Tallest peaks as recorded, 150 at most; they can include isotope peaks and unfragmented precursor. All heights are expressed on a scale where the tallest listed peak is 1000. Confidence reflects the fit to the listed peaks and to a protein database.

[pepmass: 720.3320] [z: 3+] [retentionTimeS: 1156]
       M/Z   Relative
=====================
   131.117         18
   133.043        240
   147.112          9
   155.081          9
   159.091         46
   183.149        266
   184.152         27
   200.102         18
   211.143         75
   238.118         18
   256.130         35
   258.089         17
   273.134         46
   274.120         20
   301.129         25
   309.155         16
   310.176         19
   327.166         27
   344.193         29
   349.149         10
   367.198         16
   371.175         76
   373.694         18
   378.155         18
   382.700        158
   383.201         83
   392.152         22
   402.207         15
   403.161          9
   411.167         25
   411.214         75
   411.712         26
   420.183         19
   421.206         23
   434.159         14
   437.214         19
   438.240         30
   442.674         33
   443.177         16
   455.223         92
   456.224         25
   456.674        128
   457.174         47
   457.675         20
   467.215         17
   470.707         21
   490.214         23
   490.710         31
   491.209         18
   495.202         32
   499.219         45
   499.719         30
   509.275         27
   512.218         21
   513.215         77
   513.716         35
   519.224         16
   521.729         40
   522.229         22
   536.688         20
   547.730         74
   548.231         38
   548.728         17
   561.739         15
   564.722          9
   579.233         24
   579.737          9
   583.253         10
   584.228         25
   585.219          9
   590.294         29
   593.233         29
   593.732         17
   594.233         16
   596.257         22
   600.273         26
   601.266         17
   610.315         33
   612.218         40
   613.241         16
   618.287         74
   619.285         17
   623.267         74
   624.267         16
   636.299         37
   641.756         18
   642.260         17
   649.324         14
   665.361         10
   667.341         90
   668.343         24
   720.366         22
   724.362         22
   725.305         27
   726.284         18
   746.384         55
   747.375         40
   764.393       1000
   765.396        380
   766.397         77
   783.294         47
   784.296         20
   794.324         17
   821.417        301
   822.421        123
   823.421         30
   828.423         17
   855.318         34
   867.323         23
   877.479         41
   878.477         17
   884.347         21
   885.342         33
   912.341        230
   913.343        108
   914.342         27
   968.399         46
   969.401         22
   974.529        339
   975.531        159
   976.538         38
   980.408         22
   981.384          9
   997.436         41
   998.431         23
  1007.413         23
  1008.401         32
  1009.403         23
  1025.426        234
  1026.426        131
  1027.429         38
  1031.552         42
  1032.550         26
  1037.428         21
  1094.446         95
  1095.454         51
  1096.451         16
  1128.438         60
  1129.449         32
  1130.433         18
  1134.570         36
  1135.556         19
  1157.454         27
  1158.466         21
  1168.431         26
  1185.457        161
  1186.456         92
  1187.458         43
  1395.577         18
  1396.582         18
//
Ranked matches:
1. [+57.0215]-GWGHQC[+57.0215]ELC[+57.0215]PLPGTAQYK	low
2. GWGH[+57.0215]QC[+57.0215]ELC[+57.0215]PLPGTAQYK	very low
Precursor neutral mass: 2157.974 Da
Assigned peaks for the first candidate:
147.112,y1
310.176,y2
438.240,y3
509.275,y4
610.315,y5
667.341,y6
764.393,y7
382.700,y7^2
877.479,y8
974.529,y9
1134.570,y10
301.129,b2
623.267,b5
783.294,b6
392.152,b6^2
912.341,b7
456.674,b7^2
1025.426,b8
513.215,b8^2
1185.457,b9
593.233,b9^2
641.756,b10^2
1395.577,b11
421.206,y3-NH3
649.324,y6-H2O
746.384,y7-H2O
747.375,y7-NH3
373.694,y7-H2O^2
1007.413,b8-H2O
1008.401,b8-NH3
1168.431,b9-NH3
584.228,b9-H2O^2
273.134,a2
884.347,a7
997.436,a8
1157.454,a9
155.081,int(PG)
183.149,int(PL-CO)
200.102,int(AQ)
211.143,int(PL)
238.118,int(PGT-H2O)
256.130,int(PGT)
258.089,int(C[+57.0215]P)
274.120,int(LC[+57.0215])
327.166,int(PGTA)
371.175,int(LC[+57.0215]P)
403.161,int(C[+57.0215]EL)
455.223,int(PGTAQ)
618.287,int(PGTAQY)
133.043,Imm-C(cam)
159.091,Imm-W
184.152,int(PL-CO)+i
383.201,y7^2+i
456.224,int(PGTAQ)+i
457.174,b7^2+i
457.675,b7^2+2i
513.716,b8^2+i
593.732,b9^2+i
594.233,b9^2+2i
619.285,int(PGTAQY)+i
624.267,b5+i
642.260,b10^2+i
668.343,y6+i
765.396,y7+i
766.397,y7+2i
784.296,b6+i
878.477,y8+i
913.343,b7+i
914.342,b7+2i
975.531,y9+i
976.538,y9+2i
998.431,a8+i
1009.403,b8-NH3+i
1026.426,b8+i
1027.429,b8+2i
1158.466,a9+i
1186.456,b9+i
1187.458,b9+2i
1396.582,b11+i

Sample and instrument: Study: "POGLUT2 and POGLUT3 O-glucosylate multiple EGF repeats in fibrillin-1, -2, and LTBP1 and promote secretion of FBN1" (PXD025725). Organism of origin: Homo sapiens. Recorded for this sample: strain: HEK293T; material: recombinant protein purified from conditioned medium; genotype: wild type; protein: FBN2 C-terminal fragment. Cleaved with trypsin. Instrument: Q Exactive; fragmentation: HCD.